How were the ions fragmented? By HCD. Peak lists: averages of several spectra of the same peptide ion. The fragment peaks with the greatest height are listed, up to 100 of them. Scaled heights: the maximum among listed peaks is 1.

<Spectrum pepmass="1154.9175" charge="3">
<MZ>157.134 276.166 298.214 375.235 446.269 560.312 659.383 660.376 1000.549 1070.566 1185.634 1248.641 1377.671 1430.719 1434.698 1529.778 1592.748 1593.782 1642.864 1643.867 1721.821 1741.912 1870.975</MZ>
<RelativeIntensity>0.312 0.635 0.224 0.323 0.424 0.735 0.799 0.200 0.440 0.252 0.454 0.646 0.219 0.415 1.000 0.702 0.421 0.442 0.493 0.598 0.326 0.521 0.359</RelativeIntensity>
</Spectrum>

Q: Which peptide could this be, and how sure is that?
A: ALIEDSVSRVDTGSVLVESAGETM[Oxidation]NNIVNAVTR
Probability correct: 0.99

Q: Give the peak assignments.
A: y(13) at 1434.698 | y(6) at 659.383 | y(5) at 560.312 | b(15) at 1529.778 | y(11) at 1248.641 | y(2) at 276.166 | b(16) 13C at 1643.867 | b(17) at 1741.912 | b(16) at 1642.864 | b(11) at 1185.634 | y(9) at 1000.549 | y(4) at 446.269 | y(15) at 1592.748 | b(14) at 1430.719 | b(18) at 1870.975 | y(16) at 1721.821 | y(3) at 375.235 | a(2) at 157.134 | b(10) at 1070.566 | b(3) at 298.214 | y(12) at 1377.671 | y(6) 13C at 660.376

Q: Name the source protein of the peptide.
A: Methyl-accepting chemotaxis protein II (tar, P07017), residues 417 to 449.

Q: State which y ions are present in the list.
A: y2, y3, y4, y5, y6, y9, y11, y12, y13, y15 and y16.